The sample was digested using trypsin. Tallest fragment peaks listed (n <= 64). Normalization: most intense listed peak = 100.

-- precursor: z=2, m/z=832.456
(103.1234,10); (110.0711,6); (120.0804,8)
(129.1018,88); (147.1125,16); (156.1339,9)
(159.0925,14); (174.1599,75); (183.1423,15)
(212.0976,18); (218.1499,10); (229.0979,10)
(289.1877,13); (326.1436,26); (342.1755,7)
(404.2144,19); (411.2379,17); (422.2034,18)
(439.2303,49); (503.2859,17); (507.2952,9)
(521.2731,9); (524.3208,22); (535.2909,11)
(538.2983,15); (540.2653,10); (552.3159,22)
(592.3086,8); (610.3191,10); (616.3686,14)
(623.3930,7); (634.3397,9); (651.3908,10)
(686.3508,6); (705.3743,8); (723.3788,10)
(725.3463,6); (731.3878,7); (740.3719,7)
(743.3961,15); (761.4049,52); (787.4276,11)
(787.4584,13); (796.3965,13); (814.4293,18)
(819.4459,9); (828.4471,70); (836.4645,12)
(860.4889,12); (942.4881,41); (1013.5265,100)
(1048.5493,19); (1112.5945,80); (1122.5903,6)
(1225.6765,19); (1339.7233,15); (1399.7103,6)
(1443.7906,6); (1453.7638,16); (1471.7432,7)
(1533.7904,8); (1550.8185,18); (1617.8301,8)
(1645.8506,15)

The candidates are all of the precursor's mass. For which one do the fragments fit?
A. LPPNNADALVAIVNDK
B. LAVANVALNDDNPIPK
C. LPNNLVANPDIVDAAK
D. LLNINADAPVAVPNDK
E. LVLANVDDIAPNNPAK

Candidate C: LPNNLVANPDIVDAAK. Number of matched b and y ions: 3 for A, 2 for B, 19 for C, 2 for D and 3 for E.

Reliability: 99%
Annotated peaks: {"129.1018": "y1-H2O", "147.1125": "y1", "218.1499": "y2", "289.1877": "y3", "326.1436": "int. PNN", "342.1755": "int. NNL", "404.2144": "y4", "411.2379": "a4", "422.2034": "b4-NH3", "439.2303": "b4", "503.2859": "y5", "524.3208": "a5", "535.2909": "b5-NH3", "538.2983": "int. PNNLV", "540.2653": "int. PDIVD", "552.3159": "b5", "616.3686": "y6", "731.3878": "y7", "828.4471": "y8", "836.4645": "b8", "942.4881": "y9", "1013.5265": "y10", "1048.5493": "b10", "1112.5945": "y11", "1225.6765": "y12", "1339.7233": "y13", "1453.7638": "y14", "1533.7904": "y15-NH3", "1550.8185": "y15"}